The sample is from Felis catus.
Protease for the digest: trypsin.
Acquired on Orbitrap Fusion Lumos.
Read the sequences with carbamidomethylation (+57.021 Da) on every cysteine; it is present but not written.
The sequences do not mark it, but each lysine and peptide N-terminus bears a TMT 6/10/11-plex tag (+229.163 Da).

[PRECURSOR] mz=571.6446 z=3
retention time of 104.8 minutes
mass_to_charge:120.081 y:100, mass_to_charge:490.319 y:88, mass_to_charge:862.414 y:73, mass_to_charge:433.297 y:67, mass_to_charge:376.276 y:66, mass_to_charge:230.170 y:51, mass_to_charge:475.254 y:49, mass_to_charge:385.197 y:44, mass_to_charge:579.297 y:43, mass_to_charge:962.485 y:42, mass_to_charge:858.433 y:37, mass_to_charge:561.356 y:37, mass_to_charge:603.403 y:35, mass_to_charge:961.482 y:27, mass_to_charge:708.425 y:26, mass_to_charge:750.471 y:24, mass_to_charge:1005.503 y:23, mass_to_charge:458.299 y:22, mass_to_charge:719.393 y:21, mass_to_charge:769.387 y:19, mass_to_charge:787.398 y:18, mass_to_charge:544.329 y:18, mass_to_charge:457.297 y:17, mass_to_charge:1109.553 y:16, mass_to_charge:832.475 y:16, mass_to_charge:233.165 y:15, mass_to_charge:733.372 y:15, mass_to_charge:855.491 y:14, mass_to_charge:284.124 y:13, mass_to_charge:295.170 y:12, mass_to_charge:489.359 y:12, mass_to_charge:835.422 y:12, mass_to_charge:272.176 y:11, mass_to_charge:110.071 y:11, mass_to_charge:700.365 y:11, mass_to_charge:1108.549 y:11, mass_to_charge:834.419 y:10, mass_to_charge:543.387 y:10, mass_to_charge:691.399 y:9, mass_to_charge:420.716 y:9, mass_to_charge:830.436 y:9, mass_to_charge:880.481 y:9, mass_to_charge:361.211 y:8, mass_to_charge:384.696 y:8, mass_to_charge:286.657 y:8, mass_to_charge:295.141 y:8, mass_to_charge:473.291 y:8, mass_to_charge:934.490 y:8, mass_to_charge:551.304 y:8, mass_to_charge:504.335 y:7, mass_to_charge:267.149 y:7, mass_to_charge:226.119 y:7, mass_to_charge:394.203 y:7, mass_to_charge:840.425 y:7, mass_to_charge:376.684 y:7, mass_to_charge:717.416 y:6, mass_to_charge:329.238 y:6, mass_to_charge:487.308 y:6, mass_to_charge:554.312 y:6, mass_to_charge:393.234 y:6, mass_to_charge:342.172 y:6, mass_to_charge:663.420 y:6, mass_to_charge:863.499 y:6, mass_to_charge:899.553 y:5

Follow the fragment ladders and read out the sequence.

Converting the precursor at m/z 571.6446 (3+) to neutral mass gives 1711.912 Da.

y ladder (C-terminus first), start = water + proton (19.018):
y1 376.276: +357.258 = K(+229.16)
y2 433.297: +57.021 = G
y3 561.356: +128.059 = Q
y4 708.425: +147.069 = F
y5 855.491: +147.066 = F
The whole peptide (MH+) lies 857.43 above the last y ion, matching residues left unassigned

b series (read from the N-terminus; start 1.007, a proton):
b1 361.211: +360.204 = M with the terminal +229.16
b2 475.254: +114.043 = N
b4 700.365: +225.111 = tentatively P + Q, order unknown
b5 787.398: +87.033 = S
b6 858.433: +71.035 = A
b7 1005.503: +147.070 = F

From these steps alone: MN[gap 225.111]SAFFQGK.

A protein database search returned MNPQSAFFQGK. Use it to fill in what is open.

225.111: PQ, 225.111 by calculation
Whole peptide: calculated 1711.912 Da, measured 1711.912.

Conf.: 99%
Assigned peaks: 376.276 y1, 433.297 y2, 561.356 y3, 708.425 y4, 855.491 y5, 361.211 b1, 475.254 b2, 700.365 b4, 787.398 b5, 858.433 b6, 1005.503 b7, 544.329 y3-NH3, 691.399 y4-NH3, 769.387 b5-H2O, 840.425 b6-H2O, 830.436 a6, 120.081 Imm-F, 230.170 cleaved tag